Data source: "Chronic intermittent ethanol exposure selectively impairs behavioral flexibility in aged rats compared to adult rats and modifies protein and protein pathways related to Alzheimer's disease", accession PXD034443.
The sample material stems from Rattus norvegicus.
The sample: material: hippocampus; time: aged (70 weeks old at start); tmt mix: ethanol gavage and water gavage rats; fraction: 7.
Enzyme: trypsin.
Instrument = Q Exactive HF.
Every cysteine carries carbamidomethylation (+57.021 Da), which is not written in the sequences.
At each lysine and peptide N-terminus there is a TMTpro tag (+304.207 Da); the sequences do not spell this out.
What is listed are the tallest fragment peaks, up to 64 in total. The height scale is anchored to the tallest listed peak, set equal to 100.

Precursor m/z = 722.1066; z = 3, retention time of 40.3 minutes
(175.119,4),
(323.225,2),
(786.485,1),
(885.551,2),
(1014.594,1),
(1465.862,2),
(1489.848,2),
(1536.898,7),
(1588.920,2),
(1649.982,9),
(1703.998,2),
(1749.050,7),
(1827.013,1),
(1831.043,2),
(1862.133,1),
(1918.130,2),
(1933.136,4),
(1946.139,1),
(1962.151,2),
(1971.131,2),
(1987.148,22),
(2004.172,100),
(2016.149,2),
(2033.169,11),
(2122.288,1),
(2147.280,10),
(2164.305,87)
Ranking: {"RKQEEVSAIVIQR": "80%", "RKQEEVSAVIIQR": "10%"}
Observed mass: 2163.298 Da
What each peak is (top candidate):
175.12  y1
786.49  y7
885.55  y8
1014.59  y9
1465.86  b7
1536.90  b8
1649.98  b9
1704.00  y12
1749.05  b10
1862.13  b11
2164.31  p